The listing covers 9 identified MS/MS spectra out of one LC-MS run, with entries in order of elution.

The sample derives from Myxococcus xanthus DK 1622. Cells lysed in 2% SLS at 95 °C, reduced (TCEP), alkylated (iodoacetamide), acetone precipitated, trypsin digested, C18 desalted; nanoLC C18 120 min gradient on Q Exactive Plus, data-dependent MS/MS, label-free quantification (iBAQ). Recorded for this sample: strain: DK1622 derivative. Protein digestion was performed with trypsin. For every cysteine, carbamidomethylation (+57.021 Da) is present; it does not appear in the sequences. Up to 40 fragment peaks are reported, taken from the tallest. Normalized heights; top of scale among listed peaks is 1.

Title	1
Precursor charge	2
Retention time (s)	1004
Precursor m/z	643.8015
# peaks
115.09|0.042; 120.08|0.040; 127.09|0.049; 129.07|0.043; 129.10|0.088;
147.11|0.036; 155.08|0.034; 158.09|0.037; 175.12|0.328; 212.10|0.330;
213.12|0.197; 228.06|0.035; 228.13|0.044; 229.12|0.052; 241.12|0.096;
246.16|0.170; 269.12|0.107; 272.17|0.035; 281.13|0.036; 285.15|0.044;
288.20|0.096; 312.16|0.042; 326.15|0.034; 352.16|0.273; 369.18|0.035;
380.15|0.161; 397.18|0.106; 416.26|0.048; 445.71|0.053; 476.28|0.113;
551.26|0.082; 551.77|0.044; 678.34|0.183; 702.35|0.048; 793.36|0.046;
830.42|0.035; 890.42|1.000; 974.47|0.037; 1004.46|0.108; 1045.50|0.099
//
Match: AGGPNPDSN[+0.9840]STLR (prob. 98%)
Backbone bonds with an ion: 9 of 12; Taxon: Myxococcus xanthus
Assigned peaks: 127.09 int GP-CO, 129.07 b2, 155.08 int GP, 158.09 a3, 175.12 y1, 212.10 int PN, 269.12 int GPN, 288.20 y2, 326.15 int GGPN, 380.15 b5-NH3, 397.18 b5, 445.71 y8(2+), 476.28 y4, 551.26 y10(2+), 678.34 y6, 793.36 y7, 890.42 y8, 1004.46 y9

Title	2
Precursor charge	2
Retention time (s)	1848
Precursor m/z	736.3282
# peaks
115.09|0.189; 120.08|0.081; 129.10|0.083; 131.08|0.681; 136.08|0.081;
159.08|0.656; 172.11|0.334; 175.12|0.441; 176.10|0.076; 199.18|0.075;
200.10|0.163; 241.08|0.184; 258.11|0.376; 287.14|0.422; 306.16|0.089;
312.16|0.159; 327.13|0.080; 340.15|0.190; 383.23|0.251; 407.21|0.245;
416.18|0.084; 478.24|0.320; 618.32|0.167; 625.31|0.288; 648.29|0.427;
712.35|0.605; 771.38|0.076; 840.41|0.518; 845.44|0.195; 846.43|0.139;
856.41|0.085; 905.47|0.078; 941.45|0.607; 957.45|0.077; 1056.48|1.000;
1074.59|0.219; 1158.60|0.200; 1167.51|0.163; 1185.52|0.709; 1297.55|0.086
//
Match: SAQEN[+0.9840]TQSFATMR (prob. 99%)
Backbone bonds with an ion: 11 of 12; Taxon: Myxococcus xanthus
Assigned peaks: 120.08 imm. F, 131.08 a2, 159.08 b2, 172.11 int AQ-CO, 175.12 y1, 200.10 int AQ, 258.11 int QE, 287.14 b3, 306.16 y2, 407.21 y3, 416.18 b4, 478.24 y4, 625.31 y5, 648.29 y11-H2O(2+), 712.35 y6, 840.41 y7, 941.45 y8, 1056.48 y9, 1167.51 y10-H2O, 1185.52 y10, 1297.55 b12

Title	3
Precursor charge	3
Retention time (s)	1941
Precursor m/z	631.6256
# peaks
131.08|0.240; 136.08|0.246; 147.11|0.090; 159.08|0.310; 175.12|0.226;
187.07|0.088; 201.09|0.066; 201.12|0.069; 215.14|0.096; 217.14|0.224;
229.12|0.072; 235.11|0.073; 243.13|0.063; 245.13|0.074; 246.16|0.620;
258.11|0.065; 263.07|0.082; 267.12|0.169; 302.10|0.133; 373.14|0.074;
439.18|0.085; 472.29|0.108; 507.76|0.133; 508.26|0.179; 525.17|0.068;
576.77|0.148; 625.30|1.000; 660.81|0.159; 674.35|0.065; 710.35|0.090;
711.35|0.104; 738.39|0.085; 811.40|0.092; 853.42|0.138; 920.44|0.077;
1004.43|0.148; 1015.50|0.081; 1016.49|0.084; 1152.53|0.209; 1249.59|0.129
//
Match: SALN[+0.9840]GEAPPEDHAEIDAR (prob. 90%)
Backbone bonds with an ion: 8 of 17; Taxon: Myxococcus xanthus
Assigned peaks: 131.08 a2, 159.08 b2, 175.12 y1, 187.07 int GE, 201.09 int EA, 201.12 int LN[+0.9840]-CO, 215.14 int EI-CO, 229.12 int LN[+0.9840], 243.13 int EI, 246.16 y2, 258.11 int GEA, 302.10 int N[+0.9840]GE, 373.14 int N[+0.9840]GEA, 439.18 int PPED, 576.77 y10(2+), 625.30 y11(2+), 660.81 y12(2+), 674.35 y6, 811.40 y7, 1152.53 y10, 1249.59 y11

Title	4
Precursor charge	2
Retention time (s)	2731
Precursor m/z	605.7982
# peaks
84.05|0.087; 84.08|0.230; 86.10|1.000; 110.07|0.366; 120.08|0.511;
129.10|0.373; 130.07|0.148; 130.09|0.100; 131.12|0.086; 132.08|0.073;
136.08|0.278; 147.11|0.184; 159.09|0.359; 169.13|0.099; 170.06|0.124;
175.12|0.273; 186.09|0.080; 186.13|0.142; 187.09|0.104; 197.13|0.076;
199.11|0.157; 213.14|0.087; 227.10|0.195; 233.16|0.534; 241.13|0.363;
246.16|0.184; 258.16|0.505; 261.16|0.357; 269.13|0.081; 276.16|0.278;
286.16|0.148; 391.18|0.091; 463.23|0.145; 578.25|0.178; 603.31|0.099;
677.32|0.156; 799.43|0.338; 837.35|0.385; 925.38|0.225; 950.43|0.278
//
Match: IFICVN[+0.9840]SSNR (prob. 95%)
Backbone bonds with an ion: 6 of 9; Taxon: Myxococcus xanthus
Assigned peaks: 86.10 imm. L/I, 120.08 imm. F, 175.12 y1, 233.16 a2, 261.16 b2, 463.23 y4, 578.25 y5, 677.32 y6, 837.35 y7, 950.43 y8

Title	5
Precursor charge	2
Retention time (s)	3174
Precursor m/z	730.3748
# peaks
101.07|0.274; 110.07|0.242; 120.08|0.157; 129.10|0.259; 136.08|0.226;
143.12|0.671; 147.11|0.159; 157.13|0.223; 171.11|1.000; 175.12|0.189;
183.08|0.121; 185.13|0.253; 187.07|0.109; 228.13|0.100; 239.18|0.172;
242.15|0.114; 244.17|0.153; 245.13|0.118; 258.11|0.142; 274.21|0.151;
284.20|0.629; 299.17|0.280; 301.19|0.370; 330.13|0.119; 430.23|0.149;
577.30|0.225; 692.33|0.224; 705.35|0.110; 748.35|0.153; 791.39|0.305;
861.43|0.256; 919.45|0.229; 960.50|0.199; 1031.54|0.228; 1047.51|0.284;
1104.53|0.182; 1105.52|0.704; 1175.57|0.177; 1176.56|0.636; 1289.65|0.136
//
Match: AVIAGEQVN[+0.9840]FEGPK (prob. 99%)
Backbone bonds with an ion: 11 of 13; Taxon: Myxococcus xanthus
Assigned peaks: 101.07 imm. Q, 120.08 imm. F, 129.10 y1-H2O, 143.12 a2, 147.11 y1, 157.13 int IA-CO, 171.11 b2, 185.13 int IA, 187.07 int GE, 228.13 int QV, 242.15 int IAG, 244.17 y2, 258.11 int EQ, 284.20 b3, 301.19 y3, 430.23 y4, 577.30 y5, 692.33 y6, 791.39 y7, 919.45 y8, 1105.52 y10, 1176.56 y11, 1289.65 y12

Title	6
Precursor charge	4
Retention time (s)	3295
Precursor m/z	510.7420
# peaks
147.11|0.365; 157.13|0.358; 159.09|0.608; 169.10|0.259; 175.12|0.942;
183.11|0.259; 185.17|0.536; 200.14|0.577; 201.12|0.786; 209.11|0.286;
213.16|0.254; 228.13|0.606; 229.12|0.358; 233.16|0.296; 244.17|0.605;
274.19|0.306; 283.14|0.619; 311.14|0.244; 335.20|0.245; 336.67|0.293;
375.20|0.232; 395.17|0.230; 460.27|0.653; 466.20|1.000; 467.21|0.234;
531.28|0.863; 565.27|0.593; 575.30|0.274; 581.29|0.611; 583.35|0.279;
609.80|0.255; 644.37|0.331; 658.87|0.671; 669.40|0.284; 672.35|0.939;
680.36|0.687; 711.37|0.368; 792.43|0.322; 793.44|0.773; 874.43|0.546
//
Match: HADAAVAAN[+0.9840]GTWYNHWVR (prob. 90%)
Backbone bonds with an ion: 11 of 17; Taxon: Myxococcus xanthus
Assigned peaks: 159.09 imm. W, 175.12 y1, 209.11 b2, 274.19 y2, 283.14 b6(2+), 395.17 b4, 460.27 y3, 466.20 b5, 565.27 b6, 581.29 y8(2+), 609.80 y9(2+), 711.37 y5, 874.43 y6

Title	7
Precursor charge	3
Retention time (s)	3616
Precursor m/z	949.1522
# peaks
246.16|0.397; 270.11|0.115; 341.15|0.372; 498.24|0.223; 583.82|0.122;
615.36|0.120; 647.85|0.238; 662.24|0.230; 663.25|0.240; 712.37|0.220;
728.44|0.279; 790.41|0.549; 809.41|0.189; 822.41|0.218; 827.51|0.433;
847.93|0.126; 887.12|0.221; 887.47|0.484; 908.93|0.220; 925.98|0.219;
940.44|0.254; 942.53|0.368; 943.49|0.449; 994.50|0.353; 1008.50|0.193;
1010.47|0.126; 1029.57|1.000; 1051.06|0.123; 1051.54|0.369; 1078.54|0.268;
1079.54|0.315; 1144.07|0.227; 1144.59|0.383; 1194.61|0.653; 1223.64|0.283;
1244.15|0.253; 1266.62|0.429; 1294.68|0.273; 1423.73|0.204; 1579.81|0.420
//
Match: ANATVTWLHRN[+0.9840]GVEAGHSDVLQQAIR via the M+1 peak (prob. 90%)
Backbone bonds with an ion: 16 of 25; Taxon: Myxococcus xanthus
Assigned peaks: 341.15 b4-NH3, 583.82 y10(2+), 615.36 y5, 647.85 y12(2+), 712.37 y13(2+), 728.44 y6, 790.41 y15(2+), 827.51 y7, 847.93 y16(2+), 925.98 y17(2+), 942.53 y8, 994.50 b9, 1029.57 y9, 1051.06 y19(2+), 1144.07 y20(2+), 1194.61 y21(2+), 1223.64 y11, 1244.15 y22(2+), 1294.68 y12, 1423.73 y13, 1579.81 y15

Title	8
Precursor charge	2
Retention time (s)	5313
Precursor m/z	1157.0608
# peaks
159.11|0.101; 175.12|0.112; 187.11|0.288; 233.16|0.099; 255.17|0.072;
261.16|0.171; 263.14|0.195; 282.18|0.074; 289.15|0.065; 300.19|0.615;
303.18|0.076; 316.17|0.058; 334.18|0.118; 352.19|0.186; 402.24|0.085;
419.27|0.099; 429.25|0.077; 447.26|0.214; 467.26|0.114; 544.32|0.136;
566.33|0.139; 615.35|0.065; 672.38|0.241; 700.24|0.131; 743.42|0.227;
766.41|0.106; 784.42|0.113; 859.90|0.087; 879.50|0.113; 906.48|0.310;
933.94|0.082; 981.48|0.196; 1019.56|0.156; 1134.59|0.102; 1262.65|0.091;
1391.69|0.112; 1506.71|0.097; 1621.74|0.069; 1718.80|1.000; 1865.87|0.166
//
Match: SVLFFPDDEQDIYAGAGAIQR via the M+1 peak (prob. 99%)
Backbone bonds with an ion: 17 of 20; Taxon: Myxococcus xanthus
Assigned peaks: 159.11 a2, 175.12 y1, 187.11 b2, 233.16 int LF-CO, 261.16 int LF, 282.18 b3-H2O, 300.19 b3, 303.18 y2, 419.27 a4, 429.25 b4-H2O, 447.26 b4, 544.32 y5, 615.35 y6, 672.38 y7, 700.24 int PDDEQD, 743.42 y8, 859.90 y16(2+), 906.48 y9, 1019.56 y10, 1134.59 y11, 1262.65 y12, 1391.69 y13, 1506.71 y14, 1621.74 y15, 1718.80 y16, 1865.87 y17

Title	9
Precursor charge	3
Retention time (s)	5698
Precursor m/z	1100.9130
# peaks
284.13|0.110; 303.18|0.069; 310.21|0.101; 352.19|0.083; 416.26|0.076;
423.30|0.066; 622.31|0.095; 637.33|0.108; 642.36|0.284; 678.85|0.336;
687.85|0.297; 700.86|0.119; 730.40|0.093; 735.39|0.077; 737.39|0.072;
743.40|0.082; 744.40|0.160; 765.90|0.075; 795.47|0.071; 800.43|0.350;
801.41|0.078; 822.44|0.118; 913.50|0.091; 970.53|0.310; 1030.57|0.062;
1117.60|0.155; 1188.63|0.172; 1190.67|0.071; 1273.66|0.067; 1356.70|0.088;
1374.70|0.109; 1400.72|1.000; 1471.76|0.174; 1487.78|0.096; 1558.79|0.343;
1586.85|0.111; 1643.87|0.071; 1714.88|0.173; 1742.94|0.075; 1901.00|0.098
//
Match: LPVIIHQGGN[+0.9840]GADTLVGVSAPDAFGLGTPELGAR (prob. 98%)
Backbone bonds with an ion: 20 of 33; Taxon: Myxococcus xanthus
Assigned peaks: 284.13 int APD, 303.18 y3, 310.21 b3, 416.26 y4, 423.30 b4, 637.33 b13(2+), 642.36 y6, 678.85 b14-H2O(2+), 687.85 b14(2+), 700.86 y14(2+), 735.39 b15-H2O(2+), 743.40 y7, 744.40 b15(2+), 800.43 y8, 822.44 b17(2+), 913.50 y9, 970.53 y10, 1030.57 b10, 1117.60 y11, 1188.63 y12, 1273.66 b13, 1356.70 b14-H2O, 1374.70 b14, 1400.72 y14, 1471.76 y15, 1487.78 b15, 1558.79 y16, 1586.85 b16, 1643.87 b17, 1714.88 y18, 1742.94 b18, 1901.00 b20